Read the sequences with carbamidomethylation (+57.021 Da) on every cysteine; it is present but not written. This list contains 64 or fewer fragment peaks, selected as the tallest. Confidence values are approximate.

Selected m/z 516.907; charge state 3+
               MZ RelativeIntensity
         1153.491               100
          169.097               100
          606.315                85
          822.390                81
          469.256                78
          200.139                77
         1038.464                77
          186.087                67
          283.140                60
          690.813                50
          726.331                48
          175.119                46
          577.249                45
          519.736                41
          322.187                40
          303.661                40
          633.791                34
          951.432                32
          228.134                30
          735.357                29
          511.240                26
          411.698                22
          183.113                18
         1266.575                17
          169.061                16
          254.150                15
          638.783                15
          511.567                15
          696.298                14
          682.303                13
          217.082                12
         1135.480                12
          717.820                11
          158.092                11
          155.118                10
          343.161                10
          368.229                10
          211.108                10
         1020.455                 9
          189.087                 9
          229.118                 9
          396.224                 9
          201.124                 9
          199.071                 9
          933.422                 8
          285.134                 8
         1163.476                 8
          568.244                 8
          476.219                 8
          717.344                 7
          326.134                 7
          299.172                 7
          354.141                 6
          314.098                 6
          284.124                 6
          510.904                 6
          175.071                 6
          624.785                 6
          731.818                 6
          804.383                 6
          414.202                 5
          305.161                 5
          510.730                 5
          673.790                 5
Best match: PANLDSESEHFFR
Assignment confidence: 0.99
Explained intensity: 89% | Cleavage: one end was not made by the enzyme
Peak identities: 158.092 y1-NH3, 169.097 b2, 175.119 y1, 186.087 AN internal, 189.087 SE-CO internal, 199.071 SE-H2O internal, 200.139 NL-CO internal, 201.124 LD-CO internal, 217.082 SE internal, 228.134 NL internal, 229.118 LD internal, 283.140 b3, 285.134 HF internal, 299.172 ANL internal, 303.661 y4^2, 305.161 y2-NH3, 322.187 y2, 343.161 NLD internal, 354.141 SEH internal, 368.229 a4, 396.224 b4, 411.698 y6^2, 414.202 ANLD internal, 469.256 y3, 476.219 y7^2, 510.730 y8-H2O^2, 510.904 prec-H2O^3, 519.736 y8^2, 568.244 y9-H2O^2, 577.249 y9^2, 606.315 y4, 624.785 y10-H2O^2, 633.791 y10^2, 682.303 y11-NH3^2, 690.813 y11^2, 717.344 y5-H2O, 717.820 y12-NH3^2, 726.331 y12^2, 735.357 y5, 804.383 y6-H2O, 822.390 y6, 933.422 y7-H2O, 951.432 y7, 1020.455 y8-H2O, 1038.464 y8, 1135.480 y9-H2O, 1153.491 y9, 1266.575 y10

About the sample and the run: The sample was prepared from Homo sapiens. The sample: material: purified recombinant MRN complex with ATM and DNA; strain: Expi293F (expression host); treatment: BS3 crosslinking with 80 bp dsDNA, ATP and ATM; extract: in-gel trypsin digest. Digestion protease: trypsin. Instrument: Orbitrap Exploris 480. Note that fragments of known charge are reported as if singly charged.